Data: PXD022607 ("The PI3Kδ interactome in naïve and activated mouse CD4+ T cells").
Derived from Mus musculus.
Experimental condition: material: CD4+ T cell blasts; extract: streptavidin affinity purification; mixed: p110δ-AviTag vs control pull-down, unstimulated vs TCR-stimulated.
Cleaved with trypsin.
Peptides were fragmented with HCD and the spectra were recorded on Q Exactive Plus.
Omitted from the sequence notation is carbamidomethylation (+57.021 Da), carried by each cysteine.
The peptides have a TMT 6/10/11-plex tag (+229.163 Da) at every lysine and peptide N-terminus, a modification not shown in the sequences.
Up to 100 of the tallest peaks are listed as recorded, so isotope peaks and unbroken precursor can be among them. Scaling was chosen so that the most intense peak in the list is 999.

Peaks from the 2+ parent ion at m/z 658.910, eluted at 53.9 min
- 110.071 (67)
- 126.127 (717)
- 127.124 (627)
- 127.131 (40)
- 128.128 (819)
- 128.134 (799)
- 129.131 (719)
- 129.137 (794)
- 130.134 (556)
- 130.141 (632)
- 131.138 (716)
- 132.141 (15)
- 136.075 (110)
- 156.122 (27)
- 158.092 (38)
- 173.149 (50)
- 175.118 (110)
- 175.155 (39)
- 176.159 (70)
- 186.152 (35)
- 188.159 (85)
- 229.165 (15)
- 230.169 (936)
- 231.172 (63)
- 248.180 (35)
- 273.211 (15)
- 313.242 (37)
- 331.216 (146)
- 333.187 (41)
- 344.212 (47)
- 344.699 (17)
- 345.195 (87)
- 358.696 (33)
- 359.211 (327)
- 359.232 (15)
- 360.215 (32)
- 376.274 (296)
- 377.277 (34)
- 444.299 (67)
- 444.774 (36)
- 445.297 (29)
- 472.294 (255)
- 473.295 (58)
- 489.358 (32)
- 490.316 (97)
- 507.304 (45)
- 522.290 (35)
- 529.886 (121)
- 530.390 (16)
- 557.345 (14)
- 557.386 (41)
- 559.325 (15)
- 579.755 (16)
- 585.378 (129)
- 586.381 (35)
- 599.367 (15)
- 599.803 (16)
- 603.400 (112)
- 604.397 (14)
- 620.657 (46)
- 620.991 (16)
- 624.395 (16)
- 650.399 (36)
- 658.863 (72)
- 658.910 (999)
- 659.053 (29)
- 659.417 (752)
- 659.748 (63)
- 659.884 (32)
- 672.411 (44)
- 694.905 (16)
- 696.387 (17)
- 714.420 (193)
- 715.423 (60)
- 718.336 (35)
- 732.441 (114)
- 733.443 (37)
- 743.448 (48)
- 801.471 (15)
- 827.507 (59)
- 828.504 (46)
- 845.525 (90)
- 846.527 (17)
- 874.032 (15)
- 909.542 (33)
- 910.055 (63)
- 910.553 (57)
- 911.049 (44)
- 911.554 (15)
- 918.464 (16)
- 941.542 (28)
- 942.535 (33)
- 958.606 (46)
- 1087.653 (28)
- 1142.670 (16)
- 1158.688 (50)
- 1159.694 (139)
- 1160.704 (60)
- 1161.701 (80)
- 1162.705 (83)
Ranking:
1) ELIELNK - 0.99
Mods: only the fixed ones
Chemical formula: C54[13C]8H107N11[15N]2O17
Bonds covered: 6 of 6
Measured neutral mass: 1315.805 Da
Fragment ions:
ion	m/z
reporter	126.13
reporter	127.12
reporter	127.13
reporter	128.13
reporter	128.13
reporter	129.13
reporter	129.14
reporter	130.13
reporter	130.14
reporter	131.14
reporter isotope	132.14
tag ion	230.17
tag ion isotope	231.17
a1	331.22
b1	359.21
b1 isotope	360.22
y1	376.27
y1 isotope	377.28
a2	444.30
b2	472.29
b2 isotope	473.30
y2	490.32
a3	557.39
b3	585.38
b3 isotope	586.38
y3	603.40
p-NH3^2	650.40
p^2	658.91
p^2 isotope	659.42
b4	714.42
b4 isotope	715.42
y4	732.44
y4 isotope	733.44
b5	827.51
b5 isotope	828.50
y5	845.53
y5 isotope	846.53
b6	941.54
y6	958.61